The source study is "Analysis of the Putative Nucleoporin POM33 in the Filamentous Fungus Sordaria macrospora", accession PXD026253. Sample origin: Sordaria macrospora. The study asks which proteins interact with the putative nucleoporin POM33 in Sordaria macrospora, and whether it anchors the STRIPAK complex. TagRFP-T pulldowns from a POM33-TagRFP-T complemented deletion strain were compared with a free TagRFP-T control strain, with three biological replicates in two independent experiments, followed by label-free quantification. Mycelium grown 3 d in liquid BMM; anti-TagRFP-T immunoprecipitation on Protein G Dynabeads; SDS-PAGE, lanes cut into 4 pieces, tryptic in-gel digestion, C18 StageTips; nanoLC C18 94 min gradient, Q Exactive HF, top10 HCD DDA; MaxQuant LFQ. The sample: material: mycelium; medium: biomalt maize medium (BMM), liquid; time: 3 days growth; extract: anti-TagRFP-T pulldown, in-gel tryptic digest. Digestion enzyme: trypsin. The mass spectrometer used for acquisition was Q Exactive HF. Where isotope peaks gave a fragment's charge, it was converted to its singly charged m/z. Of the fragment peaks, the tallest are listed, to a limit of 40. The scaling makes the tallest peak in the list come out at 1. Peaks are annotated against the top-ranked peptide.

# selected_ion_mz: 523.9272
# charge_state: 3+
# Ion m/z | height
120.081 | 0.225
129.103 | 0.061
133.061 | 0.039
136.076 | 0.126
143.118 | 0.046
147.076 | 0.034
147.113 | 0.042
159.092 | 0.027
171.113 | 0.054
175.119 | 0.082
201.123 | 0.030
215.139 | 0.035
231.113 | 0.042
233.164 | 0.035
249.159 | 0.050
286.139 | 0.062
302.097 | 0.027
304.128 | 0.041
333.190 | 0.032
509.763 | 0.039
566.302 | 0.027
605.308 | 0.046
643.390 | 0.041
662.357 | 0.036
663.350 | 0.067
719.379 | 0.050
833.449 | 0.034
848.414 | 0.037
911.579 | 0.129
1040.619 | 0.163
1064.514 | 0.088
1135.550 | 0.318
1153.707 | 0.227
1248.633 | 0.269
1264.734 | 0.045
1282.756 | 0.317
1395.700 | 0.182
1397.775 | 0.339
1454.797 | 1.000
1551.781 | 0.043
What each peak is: 120.081 F immonium; 147.076 a2; 175.119 y1; 304.128 b3-H2O; 1064.514 y8; 1135.550 y9; 1248.633 y10; 1395.700 y11
Peptide matches: {"SSFLAAFQEEERR": "probable"}
Explained intensity: 27%
Backbone bonds with an ion: 5 of 12
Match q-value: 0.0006
Protein: Transport protein USO1 (SMACR_09359, A0A8S8ZFR5)
Protein positions: 1973-1985
Species: Sordaria macrospora
Order taken from the database: A6-R12